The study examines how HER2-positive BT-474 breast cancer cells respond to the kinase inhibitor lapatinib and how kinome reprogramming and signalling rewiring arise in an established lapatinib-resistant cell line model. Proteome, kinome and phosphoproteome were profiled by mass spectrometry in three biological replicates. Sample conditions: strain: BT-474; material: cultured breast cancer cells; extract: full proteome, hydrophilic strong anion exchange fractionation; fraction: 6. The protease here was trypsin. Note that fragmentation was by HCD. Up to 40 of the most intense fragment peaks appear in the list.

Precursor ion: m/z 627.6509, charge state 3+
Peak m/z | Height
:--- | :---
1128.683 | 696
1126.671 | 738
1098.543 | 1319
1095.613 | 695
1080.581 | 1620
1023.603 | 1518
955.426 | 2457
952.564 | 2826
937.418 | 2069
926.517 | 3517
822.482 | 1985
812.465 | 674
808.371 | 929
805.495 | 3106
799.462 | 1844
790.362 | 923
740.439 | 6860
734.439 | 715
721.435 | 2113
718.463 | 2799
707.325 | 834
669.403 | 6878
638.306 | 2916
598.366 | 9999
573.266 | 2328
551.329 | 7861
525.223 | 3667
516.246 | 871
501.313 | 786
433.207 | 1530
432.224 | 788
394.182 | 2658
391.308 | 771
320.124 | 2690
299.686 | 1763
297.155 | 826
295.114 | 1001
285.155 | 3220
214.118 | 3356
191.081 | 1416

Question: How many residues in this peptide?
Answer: Number of residues: 16.

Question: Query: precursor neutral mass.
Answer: Applying (m/z − 1.00728) × 3 yields 1879.931 Da.

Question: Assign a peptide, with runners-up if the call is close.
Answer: (+43.01)-HNVMISTEWAAPNVLR (confident)

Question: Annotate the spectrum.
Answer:
214.118: NV internal
295.114: b(2)
299.686: y(5)++
394.182: b(3)
501.313: y(4)
525.223: b(4)
598.366: y(5)
638.306: b(5)
669.403: y(6)
707.325: b(6)-H2O
740.439: y(7)
808.371: b(7)-H2O
926.517: y(8)
937.418: b(8)-H2O
955.426: b(8)

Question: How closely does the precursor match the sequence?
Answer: Using the theoretical m/z of 627.6527, one obtains an error of -2.9 ppm.